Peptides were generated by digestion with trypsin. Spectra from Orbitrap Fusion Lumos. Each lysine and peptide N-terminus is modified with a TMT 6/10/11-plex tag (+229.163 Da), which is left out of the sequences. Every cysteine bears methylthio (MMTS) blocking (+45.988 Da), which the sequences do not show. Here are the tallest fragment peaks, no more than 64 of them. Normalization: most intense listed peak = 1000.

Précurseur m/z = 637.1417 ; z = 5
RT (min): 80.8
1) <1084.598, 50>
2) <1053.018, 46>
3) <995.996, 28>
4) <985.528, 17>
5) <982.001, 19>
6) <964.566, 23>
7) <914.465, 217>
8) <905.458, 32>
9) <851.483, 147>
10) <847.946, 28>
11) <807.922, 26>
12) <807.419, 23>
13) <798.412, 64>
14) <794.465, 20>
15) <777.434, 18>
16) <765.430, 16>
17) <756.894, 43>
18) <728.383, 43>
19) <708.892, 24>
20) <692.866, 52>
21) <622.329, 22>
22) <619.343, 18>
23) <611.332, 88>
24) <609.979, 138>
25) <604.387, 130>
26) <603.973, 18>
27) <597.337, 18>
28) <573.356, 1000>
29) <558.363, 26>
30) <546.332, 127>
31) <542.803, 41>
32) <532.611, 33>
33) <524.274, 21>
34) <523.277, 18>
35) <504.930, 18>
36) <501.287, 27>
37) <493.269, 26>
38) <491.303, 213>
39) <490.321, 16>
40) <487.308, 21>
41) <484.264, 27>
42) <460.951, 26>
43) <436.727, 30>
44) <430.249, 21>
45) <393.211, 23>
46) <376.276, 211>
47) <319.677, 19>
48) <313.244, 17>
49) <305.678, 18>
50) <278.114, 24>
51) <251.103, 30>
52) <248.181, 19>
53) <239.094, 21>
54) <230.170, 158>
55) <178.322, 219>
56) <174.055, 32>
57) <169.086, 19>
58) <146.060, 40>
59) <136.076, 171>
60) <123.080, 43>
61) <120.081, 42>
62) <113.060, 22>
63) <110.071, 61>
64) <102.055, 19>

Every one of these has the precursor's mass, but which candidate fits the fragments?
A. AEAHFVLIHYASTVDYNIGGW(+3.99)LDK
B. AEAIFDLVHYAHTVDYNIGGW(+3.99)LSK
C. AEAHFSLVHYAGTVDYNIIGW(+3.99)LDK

Choice C, AEAHFSLVHYAGTVDYNIIGW(+3.99)LDK. Series b and y, matched ions: 11 for A, 3 for B and 25 for C.

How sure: strong, 90%
Ion assignments: 102.055 [imm E], 110.071 [imm H], 120.081 [imm F], 136.076 [imm Y], 230.170 [whole tag], 278.114 [internal YN], 319.677 [b4²⁺], 376.276 [y1], 393.211 [b5²⁺], 430.249 [b2], 436.727 [b6²⁺], 484.264 [b7-H2O²⁺], 491.303 [y2], 493.269 [b7²⁺], 501.287 [b3], 504.930 [b12³⁺], 542.803 [b8²⁺], 604.387 [y3], 609.979 [b15³⁺], 611.332 [b9²⁺], 692.866 [b10²⁺], 728.383 [b11²⁺], 756.894 [b12²⁺], 777.434 [y4-NH3], 794.465 [y4], 798.412 [b13-H2O²⁺], 807.419 [b13²⁺], 807.922 [b13²⁺ 13C], 847.946 [b14-H2O²⁺], 851.483 [y5], 905.458 [b15-H2O²⁺], 914.465 [b15²⁺], 964.566 [y6], 985.528 [b7], 995.996 [b16²⁺], 1053.018 [b17²⁺], 1084.598 [b8]